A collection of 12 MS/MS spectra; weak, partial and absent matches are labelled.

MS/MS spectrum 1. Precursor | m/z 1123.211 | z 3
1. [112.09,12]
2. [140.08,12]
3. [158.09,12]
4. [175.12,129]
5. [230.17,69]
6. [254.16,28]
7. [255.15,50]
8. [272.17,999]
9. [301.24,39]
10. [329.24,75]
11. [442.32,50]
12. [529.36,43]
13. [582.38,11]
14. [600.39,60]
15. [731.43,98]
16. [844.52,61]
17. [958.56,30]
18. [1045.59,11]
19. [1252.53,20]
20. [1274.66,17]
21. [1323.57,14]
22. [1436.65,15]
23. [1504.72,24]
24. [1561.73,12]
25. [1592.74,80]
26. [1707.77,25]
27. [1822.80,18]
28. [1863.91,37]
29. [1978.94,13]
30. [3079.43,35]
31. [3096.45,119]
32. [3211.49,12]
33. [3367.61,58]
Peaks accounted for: y1+ = 175.12, y2+ = 272.17, y18+ = 1863.91, y19+ = 1978.94, b1+ = 329.24, b2+ = 442.32, b3+ = 529.36, b4+ = 600.39, b5+ = 731.43, b6+ = 844.52, b7+ = 958.56, b8+ = 1045.59, b10+ = 1274.66, b12+ = 1504.72, b13+ = 1561.73, b28+ = 3096.45, y1-NH3+ = 158.09, y2-H2O+ = 254.16, y2-NH3+ = 255.15, b4-H2O+ = 582.38, b28-NH3+ = 3079.43, a1+ = 301.24, p+ = 3367.61, R-NH3 immonium = 112.09, tag ion = 230.17
Suggested sequence: [TMT6plex]-VLSAMINSNDDN[Deamidated]GVLAGNWSGTYTGGRDPR
P(correct): 90%
Modified residues: a TMT 6/10/11-plex tag on the N-terminus and deamidation on N12
Molecular formula: C139[13C]4H224N41[15N]O50S
Bonds covered: 14 of 29

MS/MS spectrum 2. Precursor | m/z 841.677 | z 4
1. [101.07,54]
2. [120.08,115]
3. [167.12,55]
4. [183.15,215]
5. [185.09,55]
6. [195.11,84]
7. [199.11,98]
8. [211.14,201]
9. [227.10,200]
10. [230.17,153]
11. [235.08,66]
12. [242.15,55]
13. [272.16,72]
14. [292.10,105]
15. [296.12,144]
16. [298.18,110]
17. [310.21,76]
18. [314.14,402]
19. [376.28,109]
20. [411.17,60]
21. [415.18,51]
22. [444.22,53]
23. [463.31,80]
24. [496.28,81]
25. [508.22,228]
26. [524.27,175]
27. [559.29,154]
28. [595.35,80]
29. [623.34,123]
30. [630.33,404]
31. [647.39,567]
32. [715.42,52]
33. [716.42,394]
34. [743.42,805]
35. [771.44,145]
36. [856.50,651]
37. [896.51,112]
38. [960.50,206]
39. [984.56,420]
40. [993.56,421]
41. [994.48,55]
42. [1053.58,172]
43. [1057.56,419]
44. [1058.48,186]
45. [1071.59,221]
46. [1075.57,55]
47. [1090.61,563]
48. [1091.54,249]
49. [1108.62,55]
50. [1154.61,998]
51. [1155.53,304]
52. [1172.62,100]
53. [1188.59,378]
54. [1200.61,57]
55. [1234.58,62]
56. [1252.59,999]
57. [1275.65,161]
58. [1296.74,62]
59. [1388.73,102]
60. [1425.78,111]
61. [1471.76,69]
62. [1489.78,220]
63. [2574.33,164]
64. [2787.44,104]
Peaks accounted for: b3+ = 559.29, b4+ = 630.33, b5+ = 743.42, b6+ = 856.50, b7+ = 984.56, b8+ = 1071.59, b10+ = 1275.65, b11+ = 1388.73, b12+ = 1489.78, b8-H2O+ = 1053.58, b9-H2O+ = 1200.61, b12-CH4SO+ = 1425.78, b12-H2O+ = 1471.76, b22-CH4SO+ = 2574.33, a5+ = 715.42, int(GLT) = 272.16, int(SM[Oxidation]G) = 292.10, int(PES-H2O) = 296.12, int(SPI) = 298.18, int(PIV) = 310.21, int(PES) = 314.14, int(TPES) = 415.18, int(PESPI) = 524.27, int(PESPIV) = 623.34, Q immonium = 101.07, F immonium = 120.08, tag ion = 230.17
Suggested sequence: [TMT6plex]-EAEALLQSM[Oxidation]GLTPESPIVFSEYWVPPPM
P(correct): 90%
Modified residues: a TMT 6/10/11-plex tag on the N-terminus and oxidation on M9
Molecular formula: C152[13C]4H236N31[15N]O46S2
Bonds covered: 9 of 27

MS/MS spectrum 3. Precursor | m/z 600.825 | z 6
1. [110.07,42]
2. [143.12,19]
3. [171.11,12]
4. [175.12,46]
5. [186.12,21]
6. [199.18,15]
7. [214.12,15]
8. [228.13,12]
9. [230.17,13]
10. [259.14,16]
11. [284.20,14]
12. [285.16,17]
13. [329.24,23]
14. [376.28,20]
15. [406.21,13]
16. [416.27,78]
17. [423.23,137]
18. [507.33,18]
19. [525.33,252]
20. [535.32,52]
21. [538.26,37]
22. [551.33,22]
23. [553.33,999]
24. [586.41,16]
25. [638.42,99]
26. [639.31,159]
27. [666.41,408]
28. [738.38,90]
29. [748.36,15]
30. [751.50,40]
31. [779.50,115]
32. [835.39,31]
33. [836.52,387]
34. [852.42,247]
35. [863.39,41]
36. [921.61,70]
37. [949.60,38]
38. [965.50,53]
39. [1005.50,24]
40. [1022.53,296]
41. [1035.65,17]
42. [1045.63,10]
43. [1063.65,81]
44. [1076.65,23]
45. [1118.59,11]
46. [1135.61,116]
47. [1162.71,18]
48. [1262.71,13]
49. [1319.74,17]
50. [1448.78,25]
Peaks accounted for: y1+ = 376.28, y3+ = 586.41, b5+ = 1076.65, b7+ = 1262.71, b8+ = 1319.74, b9+ = 1448.78, b22+++ = 1005.50, tag ion = 230.17
Suggested sequence: [TMT6plex]-K[TMT6plex]LNFN[Deamidated]GEGEPEELMVDNWRPAQPLK[TMT6plex]
P(correct): 60%
Could also be: [TMT6plex]-K[TMT6plex]LN[Deamidated]FNGEGEPEELMVDNWRPAQPLK[TMT6plex] (10%)
The site of the modification is ambiguous.

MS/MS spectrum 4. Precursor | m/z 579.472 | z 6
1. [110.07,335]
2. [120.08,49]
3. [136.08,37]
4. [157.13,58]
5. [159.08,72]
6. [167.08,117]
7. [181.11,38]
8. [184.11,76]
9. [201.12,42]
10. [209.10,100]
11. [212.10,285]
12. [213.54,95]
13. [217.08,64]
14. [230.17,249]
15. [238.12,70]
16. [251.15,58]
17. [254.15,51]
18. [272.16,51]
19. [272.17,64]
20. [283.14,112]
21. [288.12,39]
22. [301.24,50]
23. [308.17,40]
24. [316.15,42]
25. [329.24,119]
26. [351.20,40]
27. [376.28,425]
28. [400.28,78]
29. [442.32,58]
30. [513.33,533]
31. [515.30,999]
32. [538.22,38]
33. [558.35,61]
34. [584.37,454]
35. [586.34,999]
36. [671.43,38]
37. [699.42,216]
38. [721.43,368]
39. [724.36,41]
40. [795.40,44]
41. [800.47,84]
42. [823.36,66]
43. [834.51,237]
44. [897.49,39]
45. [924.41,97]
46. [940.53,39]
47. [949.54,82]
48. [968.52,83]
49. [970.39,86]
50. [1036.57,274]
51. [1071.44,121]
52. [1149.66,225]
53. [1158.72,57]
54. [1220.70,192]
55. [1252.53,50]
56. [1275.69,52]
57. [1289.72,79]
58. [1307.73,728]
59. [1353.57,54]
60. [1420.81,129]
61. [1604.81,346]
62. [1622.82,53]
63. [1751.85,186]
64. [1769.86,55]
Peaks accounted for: y1+ = 376.28, y2+ = 513.33, y3+ = 584.37, y4+ = 721.43, y5+ = 834.51, y6+ = 949.54, y7+ = 1036.57, y8+ = 1149.66, y9+ = 1220.70, y10+ = 1307.73, y11+ = 1420.81, b1+ = 329.24, b2+ = 400.28, b3+ = 515.30, b4+ = 586.34, b5+ = 699.42, b6+ = 800.47, b14+ = 1622.82, b15+ = 1769.86, y10-H2O+ = 1289.72, b7-H2O+ = 897.49, b8-H2O+ = 968.52, b11-H2O+ = 1275.69, b14-H2O+ = 1604.81, b15-H2O+ = 1751.85, a1+ = 301.24, a4+ = 558.35, a5+ = 671.43, int(SA) = 159.08, int(AH-CO) = 181.11, int(PN-CO) = 184.11, int(LS) = 201.12, int(AH) = 209.10, int(PN) = 212.10, int(TN[Deamidated]) = 217.08, int(LH) = 251.15, int(ALS-H2O) = 254.15, int(ALS) = 272.16, int(PNA) = 283.14, int(TN[Deamidated]A) = 288.12, int(VAH) = 308.17, int(LSD) = 316.15, H immonium = 110.07, tag ion = 230.17
Suggested sequence: [TMT6plex]-VADALTN[Deamidated]AVAHVDDM[Oxidation]PNALSALSDLHAHK[TMT6plex]
P(correct): 90%
Could also be: [TMT6plex]-VADALTN[Deamidated]AVAHVDDMP[Oxidation]NALSALSDLHAHK[TMT6plex] (5%)
The site of the modification is ambiguous.
Modified residues: a TMT 6/10/11-plex tag on the N-terminus, deamidation on N7, oxidation on M15 and a TMT 6/10/11-plex tag on K29
Molecular formula: C144[13C]8H245N39[15N]2O49S
Bonds covered: 19 of 28

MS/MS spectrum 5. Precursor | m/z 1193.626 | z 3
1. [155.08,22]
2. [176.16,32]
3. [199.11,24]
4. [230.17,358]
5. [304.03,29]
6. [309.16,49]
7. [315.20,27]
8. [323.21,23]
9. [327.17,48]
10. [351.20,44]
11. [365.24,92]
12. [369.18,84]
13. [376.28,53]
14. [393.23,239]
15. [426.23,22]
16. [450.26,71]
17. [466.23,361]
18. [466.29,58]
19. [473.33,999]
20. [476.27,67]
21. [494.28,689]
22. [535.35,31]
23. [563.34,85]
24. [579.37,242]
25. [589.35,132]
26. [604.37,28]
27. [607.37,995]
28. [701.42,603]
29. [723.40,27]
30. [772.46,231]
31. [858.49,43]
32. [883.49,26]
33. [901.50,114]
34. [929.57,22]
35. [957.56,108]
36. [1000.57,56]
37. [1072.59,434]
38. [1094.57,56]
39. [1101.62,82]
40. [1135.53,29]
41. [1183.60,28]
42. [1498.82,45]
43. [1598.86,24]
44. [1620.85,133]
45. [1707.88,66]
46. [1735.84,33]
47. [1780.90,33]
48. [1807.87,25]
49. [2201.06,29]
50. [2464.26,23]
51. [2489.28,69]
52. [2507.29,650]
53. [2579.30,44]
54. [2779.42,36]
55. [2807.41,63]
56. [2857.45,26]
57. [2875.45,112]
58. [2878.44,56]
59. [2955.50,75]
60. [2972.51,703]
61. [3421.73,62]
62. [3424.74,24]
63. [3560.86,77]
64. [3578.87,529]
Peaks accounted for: y1+ = 376.28, y2+ = 473.33, y3+ = 604.37, y4+ = 701.42, y5+ = 772.46, y6+ = 901.50, y7+ = 1000.57, y8+ = 1101.62, y13+ = 1620.85, y14+ = 1707.88, y22+ = 2507.29, y26+ = 2875.45, y27+ = 2972.51, b1+ = 393.23, b2+ = 494.28, b3+ = 607.37, b6+ = 858.49, b7+ = 957.56, b8+ = 1072.59, b23+ = 2579.30, b25+ = 2807.41, b26+ = 2878.44, y6-H2O+ = 883.49, y22-H2O+ = 2489.28, y26-H2O+ = 2857.45, y27-NH3+ = 2955.50, b2-H2O+ = 476.27, b3-H2O+ = 589.35, a1+ = 365.24, a2+ = 466.29, a3+ = 579.37, a7+ = 929.57, a25+ = 2779.42, p+ = 3578.87, int(PG) = 155.08, int(PT) = 199.11, int(PTQ-H2O) = 309.16, int(PTQ) = 327.17, int(PPGV) = 351.20, int(PGVD) = 369.18, int(PTQV) = 426.23, int(PPGVD) = 466.23, tag ion = 230.17
Suggested sequence: [TMT6plex]-YTLPPGVDPTQVSSSLSPEGTLTVEAPMPK[TMT6plex] plus a sodium ion in place of a proton (+21.982 Da), site not determined
P(correct): 90%

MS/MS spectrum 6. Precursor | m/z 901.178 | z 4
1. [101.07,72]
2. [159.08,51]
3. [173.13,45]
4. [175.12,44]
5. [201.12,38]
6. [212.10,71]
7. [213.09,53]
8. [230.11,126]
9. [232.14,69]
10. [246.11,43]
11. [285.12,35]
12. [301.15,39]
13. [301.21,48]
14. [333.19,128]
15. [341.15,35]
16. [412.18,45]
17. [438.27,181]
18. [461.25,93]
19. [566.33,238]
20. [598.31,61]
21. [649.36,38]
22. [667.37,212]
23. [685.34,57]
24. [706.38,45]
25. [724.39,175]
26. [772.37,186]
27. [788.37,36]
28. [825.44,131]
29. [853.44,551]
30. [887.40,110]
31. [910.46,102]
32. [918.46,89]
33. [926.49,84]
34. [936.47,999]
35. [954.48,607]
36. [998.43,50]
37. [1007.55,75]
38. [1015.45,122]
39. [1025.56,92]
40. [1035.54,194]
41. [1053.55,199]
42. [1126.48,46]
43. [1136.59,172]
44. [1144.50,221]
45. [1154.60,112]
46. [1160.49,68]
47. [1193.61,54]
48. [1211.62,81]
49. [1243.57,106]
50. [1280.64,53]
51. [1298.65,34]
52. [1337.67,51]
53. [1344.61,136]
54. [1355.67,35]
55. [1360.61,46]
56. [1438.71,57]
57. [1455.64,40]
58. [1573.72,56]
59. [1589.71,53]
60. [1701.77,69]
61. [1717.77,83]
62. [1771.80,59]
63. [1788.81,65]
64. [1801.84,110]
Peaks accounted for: -
Suggested sequence: unassigned

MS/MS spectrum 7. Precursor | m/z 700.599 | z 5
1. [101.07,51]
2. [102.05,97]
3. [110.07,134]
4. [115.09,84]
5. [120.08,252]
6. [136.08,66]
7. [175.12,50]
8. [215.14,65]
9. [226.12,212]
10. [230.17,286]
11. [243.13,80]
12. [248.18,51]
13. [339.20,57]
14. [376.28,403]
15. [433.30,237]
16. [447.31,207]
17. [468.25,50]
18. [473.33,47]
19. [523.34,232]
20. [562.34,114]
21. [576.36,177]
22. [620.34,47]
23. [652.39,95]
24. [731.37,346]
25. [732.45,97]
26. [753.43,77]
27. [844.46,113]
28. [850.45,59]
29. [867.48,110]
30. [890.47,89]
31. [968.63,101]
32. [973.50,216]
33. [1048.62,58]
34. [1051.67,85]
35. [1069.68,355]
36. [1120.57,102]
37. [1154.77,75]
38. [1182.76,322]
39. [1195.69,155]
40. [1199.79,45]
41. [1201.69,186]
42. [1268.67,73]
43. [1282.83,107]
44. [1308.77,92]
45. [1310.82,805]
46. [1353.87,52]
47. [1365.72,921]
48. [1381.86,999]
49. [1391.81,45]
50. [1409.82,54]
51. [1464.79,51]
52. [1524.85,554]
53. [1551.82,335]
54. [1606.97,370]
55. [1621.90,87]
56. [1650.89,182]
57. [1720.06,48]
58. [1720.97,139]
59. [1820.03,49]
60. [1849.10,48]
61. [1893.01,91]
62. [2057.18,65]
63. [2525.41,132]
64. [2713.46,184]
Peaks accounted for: y1+ = 376.28, y2+ = 433.30, y3+ = 562.34, y5+ = 732.45, y10+ = 1268.67, y11+ = 1365.72, y12+ = 1464.79, y13+ = 1551.82, y14+ = 1650.89, y15++ = 890.47, y16+ = 1893.01, b6+ = 968.63, b7+ = 1069.68, b8+ = 1182.76, b9+ = 1310.82, b10+ = 1381.86, b12+ = 1606.97, b13+ = 1720.06, b14+ = 1849.10, b22++ = 1308.77, b7-H2O+ = 1051.67, b26-H2O++ = 1524.85, a8+ = 1154.77, a9+ = 1282.83, a10+ = 1353.87, int(LT) = 215.14, int(PQ) = 226.12, int(LE) = 243.13, int(PQL) = 339.20, int(PQLE) = 468.25, Q immonium = 101.07, E immonium = 102.05, tag ion = 230.17
Suggested sequence: [TMT6plex]-GGK[TMT6plex]PGLTIQAPQLEVSVPSANIEGLEGK[TMT6plex] plus a sodium ion in place of a proton (+21.982 Da), site not determined
P(correct): 90%

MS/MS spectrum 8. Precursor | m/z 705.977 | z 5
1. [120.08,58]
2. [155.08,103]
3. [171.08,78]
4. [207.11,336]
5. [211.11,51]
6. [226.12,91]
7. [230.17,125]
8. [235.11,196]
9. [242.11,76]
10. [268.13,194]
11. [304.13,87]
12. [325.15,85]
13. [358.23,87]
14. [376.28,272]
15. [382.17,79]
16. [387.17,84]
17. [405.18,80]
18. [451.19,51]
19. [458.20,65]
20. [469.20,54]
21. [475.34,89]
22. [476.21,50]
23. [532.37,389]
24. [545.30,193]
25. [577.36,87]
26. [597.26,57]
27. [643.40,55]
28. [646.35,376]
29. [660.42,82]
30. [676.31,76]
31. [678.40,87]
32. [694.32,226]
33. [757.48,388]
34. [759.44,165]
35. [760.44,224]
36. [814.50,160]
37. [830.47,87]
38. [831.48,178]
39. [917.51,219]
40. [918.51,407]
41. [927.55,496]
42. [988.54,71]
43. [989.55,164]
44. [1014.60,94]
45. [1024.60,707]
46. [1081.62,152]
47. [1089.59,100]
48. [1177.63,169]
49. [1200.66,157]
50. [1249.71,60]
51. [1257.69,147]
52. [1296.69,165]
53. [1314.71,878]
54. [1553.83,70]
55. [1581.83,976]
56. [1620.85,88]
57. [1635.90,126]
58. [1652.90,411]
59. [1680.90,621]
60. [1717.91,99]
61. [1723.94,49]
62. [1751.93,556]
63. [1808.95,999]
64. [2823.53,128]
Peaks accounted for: y1+ = 376.28, y2+ = 475.34, y3+ = 532.37, y4+ = 660.42, y5+ = 757.48, y6+ = 814.50, y7+ = 927.55, y8+ = 1024.60, y9+ = 1081.62, y11+ = 1249.71, y16+ = 1620.85, y17+ = 1717.91, b2+ = 358.23, b6+ = 1014.60, b8+ = 1200.66, b9+ = 1257.69, b10+ = 1314.71, b13+ = 1581.83, b14+ = 1680.90, b15+ = 1751.93, b16+ = 1808.95, y4-NH3+ = 643.40, b10-H2O+ = 1296.69, a13+ = 1553.83, a14+ = 1652.90, a15+ = 1723.94, int(GP) = 155.08, int(P[Oxidation]G) = 171.08, int(PP[Oxidation]) = 211.11, int(PQ) = 226.12, int(AP[Oxidation]G) = 242.11, int(GPP[Oxidation]) = 268.13, int(GGPP[Oxidation]) = 325.15, int(PP[Oxidation]GGSG) = 469.20, tag ion = 230.17
Suggested sequence: [TMT6plex]-GAP[Oxidation]GEK[TMT6plex]GEGGPP[Oxidation]GVAGPP[Oxidation]GGSGPAGPP[Oxidation]GPQGVK[TMT6plex]
P(correct): 70%

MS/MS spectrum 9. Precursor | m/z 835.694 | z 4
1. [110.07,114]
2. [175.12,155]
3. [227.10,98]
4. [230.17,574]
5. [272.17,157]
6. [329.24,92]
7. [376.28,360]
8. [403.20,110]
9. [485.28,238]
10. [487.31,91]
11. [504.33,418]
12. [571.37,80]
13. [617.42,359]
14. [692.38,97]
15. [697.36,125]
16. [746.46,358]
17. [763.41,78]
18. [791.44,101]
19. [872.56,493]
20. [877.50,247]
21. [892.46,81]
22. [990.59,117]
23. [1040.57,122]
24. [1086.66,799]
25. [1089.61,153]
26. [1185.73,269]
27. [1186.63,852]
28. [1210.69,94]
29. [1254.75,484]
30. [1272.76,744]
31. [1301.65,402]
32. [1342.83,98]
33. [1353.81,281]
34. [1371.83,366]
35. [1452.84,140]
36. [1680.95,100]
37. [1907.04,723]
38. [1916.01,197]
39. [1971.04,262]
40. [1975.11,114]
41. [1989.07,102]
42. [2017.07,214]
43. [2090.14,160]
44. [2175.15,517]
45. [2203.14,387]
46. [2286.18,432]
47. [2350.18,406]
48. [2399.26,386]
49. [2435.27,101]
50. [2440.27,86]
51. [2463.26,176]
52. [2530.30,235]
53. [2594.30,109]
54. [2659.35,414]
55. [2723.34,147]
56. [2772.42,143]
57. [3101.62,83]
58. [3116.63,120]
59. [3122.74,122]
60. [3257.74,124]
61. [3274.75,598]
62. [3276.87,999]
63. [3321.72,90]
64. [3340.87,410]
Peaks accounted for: y1+ = 376.28, y2+ = 504.33, y3+ = 617.42, y4+ = 746.46, y5+ = 877.50, y6+ = 990.59, b1+ = 329.24, b3+ = 571.37, b8+ = 1186.63, b9+ = 1301.65, b12+ = 1916.01, b13+ = 2017.07, b14+ = 2203.14, b15+ = 2350.18, b16+ = 2463.26, b17+ = 2594.30, b18+ = 2723.34, y2-NH3+ = 487.31, y12-CH4SO+ = 1975.11, y13-CH4SO+ = 2090.14, b15-CH4SO+ = 2286.18, b16-CH4SO+ = 2399.26, b17-CH4SO+ = 2530.30, b18-CH4SO+ = 2659.35, b19-CH4SO+ = 2772.42, a13+ = 1989.07, a14+ = 2175.15, a16+ = 2435.27, tag ion = 230.17
Suggested sequence: [TMT6plex]-VIETNREN[Deamidated]DK[TMT6plex]QETWM[Oxidation]LMELQK[TMT6plex]
P(correct): 65%
Could also be: [TMT6plex]-VIETN[Deamidated]RENDK[TMT6plex]QETWM[Oxidation]LMELQK[TMT6plex] (25%)
The site of the modification is ambiguous.

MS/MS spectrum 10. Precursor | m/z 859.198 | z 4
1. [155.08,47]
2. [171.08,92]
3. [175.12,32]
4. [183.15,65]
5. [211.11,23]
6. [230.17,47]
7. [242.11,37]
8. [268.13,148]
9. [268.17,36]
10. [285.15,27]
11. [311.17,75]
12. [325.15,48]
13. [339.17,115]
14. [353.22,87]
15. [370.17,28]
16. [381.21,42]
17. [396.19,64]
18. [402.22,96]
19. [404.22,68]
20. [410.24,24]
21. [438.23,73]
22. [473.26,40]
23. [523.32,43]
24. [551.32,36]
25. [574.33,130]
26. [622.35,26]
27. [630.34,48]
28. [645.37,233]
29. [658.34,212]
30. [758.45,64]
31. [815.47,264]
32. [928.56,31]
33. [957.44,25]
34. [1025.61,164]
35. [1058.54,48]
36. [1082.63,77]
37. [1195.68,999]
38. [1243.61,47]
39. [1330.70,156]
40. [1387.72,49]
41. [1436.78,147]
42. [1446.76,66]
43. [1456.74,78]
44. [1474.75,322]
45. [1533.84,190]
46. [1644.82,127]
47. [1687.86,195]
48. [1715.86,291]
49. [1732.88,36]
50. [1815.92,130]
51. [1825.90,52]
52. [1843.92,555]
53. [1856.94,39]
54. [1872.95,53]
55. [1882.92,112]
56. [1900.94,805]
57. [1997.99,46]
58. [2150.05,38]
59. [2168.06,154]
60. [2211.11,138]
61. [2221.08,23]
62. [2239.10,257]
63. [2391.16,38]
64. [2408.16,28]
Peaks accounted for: -
Suggested sequence: no peptide assigned

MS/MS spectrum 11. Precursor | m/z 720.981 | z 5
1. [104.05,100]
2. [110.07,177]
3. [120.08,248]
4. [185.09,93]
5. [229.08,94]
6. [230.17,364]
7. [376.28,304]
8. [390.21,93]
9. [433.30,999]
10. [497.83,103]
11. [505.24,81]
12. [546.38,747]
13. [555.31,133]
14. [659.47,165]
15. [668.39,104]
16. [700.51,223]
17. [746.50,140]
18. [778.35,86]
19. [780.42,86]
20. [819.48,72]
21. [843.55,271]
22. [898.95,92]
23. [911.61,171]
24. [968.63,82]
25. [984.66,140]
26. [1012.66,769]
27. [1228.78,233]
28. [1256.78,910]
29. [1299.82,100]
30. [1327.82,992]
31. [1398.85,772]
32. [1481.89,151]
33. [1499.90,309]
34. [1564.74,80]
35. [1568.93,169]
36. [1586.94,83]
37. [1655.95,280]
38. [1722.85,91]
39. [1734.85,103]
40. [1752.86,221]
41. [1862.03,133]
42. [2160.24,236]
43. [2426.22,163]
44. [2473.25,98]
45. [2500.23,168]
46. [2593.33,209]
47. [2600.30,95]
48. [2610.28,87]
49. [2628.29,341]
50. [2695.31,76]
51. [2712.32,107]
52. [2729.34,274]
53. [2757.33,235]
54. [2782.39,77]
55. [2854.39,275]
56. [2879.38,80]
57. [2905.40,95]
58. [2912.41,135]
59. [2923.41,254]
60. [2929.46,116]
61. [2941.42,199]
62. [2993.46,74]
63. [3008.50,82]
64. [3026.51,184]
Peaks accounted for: y1+ = 376.28, y2+ = 433.30, y3+ = 546.38, y4+ = 659.47, y5+ = 746.50, y6+ = 843.55, y14++ = 898.95, b2+ = 700.51, b4+ = 911.61, b5+ = 1012.66, b7+ = 1256.78, b8+ = 1327.82, b9+ = 1398.85, b10+ = 1499.90, b11+ = 1586.94, b14+ = 1862.03, y13-NH3+ = 1722.85, b5-H2O++ = 497.83, b10-H2O+ = 1481.89, b11-H2O+ = 1568.93, b12-H2O+ = 1655.95, a5+ = 984.66, a7+ = 1228.78, a8+ = 1299.82, int(PS) = 185.09, M immonium = 104.05, F immonium = 120.08, tag ion = 230.17
Suggested sequence: [TMT6plex]-LK[TMT6plex]PNTPFAATSSMGLETEEQEPSIIGK[TMT6plex] + a calcium ion in place of two protons (+37.947 Da) (site open)
P(correct): 90%

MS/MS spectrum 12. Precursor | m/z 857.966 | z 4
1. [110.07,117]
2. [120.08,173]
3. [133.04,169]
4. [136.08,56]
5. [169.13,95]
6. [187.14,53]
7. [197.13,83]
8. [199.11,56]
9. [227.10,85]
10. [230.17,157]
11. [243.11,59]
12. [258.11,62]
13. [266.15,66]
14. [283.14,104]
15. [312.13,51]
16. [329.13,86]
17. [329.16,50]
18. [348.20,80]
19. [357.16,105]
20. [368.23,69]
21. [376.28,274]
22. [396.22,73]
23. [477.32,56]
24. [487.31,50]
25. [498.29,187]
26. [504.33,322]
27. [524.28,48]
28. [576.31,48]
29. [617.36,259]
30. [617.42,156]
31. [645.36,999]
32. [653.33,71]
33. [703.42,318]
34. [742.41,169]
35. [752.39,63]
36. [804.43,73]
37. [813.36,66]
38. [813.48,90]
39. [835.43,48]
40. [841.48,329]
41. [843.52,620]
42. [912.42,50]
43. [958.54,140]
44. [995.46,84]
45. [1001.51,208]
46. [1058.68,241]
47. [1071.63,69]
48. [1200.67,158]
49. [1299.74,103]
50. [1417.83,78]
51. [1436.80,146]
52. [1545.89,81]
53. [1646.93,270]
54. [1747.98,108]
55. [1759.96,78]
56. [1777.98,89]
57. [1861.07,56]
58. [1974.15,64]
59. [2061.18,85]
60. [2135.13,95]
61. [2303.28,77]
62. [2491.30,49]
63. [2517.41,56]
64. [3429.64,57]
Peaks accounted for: y1+ = 376.28, y2+ = 477.32, y4+ = 703.42, b5+ = 1058.68, b8+ = 1417.83, b9+ = 1545.89, F immonium = 120.08, tag ion = 230.17
Suggested sequence: [TMT6plex]-MK[TMT6plex]NLIPFDQM[Oxidation]TIEDLNEAFPETK[TMT6plex] with an M+1 precursor
P(correct): 45%
Could also be: [TMT6plex]-MK[TMT6plex]NLIPFDQMTIEDLNEAFP[Oxidation]ETK[TMT6plex] with an M+1 precursor (35%)
The site of the modification is ambiguous.

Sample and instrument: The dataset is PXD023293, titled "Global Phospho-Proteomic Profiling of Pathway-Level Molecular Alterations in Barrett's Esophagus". Organism: Homo sapiens. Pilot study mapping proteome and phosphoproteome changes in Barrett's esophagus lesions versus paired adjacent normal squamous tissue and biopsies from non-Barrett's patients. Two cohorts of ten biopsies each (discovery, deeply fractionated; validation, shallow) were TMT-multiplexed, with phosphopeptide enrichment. Digestion was done with trypsin. Instrument of acquisition: Q Exactive HF-X. Fragment peaks have been charge-reduced to 1+ wherever their charge could be determined.